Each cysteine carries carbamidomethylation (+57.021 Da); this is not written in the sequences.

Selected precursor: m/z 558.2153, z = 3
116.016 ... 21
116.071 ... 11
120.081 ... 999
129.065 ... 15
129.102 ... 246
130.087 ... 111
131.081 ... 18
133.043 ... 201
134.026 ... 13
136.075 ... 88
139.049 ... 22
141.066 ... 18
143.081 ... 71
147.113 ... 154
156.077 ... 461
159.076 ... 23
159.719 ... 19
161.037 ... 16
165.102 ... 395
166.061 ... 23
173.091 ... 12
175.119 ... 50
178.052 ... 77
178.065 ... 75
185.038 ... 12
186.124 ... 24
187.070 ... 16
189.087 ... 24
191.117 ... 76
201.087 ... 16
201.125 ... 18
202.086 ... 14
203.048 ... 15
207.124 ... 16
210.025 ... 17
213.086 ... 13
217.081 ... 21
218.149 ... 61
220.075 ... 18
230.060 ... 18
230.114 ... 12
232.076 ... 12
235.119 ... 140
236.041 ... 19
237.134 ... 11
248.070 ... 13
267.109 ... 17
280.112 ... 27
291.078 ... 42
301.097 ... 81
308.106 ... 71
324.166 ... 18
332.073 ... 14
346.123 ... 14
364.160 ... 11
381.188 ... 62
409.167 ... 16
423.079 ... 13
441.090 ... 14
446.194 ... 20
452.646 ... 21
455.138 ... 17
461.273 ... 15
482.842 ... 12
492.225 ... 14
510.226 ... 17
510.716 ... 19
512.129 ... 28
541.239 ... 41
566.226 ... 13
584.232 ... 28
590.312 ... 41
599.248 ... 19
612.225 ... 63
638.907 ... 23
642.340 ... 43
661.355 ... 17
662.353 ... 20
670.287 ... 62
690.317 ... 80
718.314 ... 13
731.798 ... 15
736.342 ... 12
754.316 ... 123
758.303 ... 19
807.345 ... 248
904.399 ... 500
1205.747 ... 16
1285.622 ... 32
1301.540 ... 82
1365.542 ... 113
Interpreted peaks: 120.081 [imm(F)], 133.043 [imm(C(cam))], 156.077 [y1], 280.112 [a2], 308.106 [b2], 324.166 [y3], 346.123 [int. SEE], 364.160 [int. EHP], 381.188 [y4], 446.194 [y8²⁺], 492.225 [y5-H2O], 510.226 [y5], 510.716 [y9²⁺], 566.226 [y10-H2O²⁺], 599.248 [int. PM(+15.99)EGPA], 690.317 [y7-CH4SO], 754.316 [y7], 1301.540 [y12-CH4SO], 1365.542 [y12]
Assignment: FCSEEEHPM(+15.99)EGPAH, probability 75%; else FCSEEEHP(+15.99)MEGPAH, probability 20%
The fragments leave the site open.
Taxon: Homo sapiens
Precursor neutral mass: 1671.624 Da

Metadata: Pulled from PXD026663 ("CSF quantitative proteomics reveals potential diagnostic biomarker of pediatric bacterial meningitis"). The sample was prepared from Homo sapiens. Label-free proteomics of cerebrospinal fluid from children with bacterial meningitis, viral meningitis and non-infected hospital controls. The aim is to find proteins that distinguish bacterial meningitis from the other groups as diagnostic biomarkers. The sample: material: cerebrospinal fluid. enzyme=trypsin. Data acquired on Q Exactive. Processing: isotope clusters collapsed and converted to charge 1; other peaks left as measured.